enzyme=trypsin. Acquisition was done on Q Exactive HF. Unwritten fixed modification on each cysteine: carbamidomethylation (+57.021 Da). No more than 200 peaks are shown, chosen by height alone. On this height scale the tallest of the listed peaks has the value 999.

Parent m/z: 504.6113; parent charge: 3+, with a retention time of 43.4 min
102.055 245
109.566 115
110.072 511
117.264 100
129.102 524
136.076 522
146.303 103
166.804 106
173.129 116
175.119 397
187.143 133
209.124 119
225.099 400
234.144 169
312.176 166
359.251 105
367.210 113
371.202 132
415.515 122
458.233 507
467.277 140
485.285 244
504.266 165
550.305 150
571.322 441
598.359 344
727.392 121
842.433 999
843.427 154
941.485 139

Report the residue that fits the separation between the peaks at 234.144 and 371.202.
A difference of 137.058 is observed; it matches histidine (H), residue mass 137.059.

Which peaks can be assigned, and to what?
234.14 (y2); 371.20 (y3); 458.23 (y4); 571.32 (y5); 485.29 (b4); 598.36 (b5); 842.43 (b7); 941.49 (b8); 129.10 (y1-H2O); 367.21 (b3-NH3); 467.28 (b4-H2O); 225.10 (internal-SH); 102.06 (immonium E); 110.07 (immonium H)

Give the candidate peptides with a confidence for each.
1) NRITLEDVISHSK, high, 99%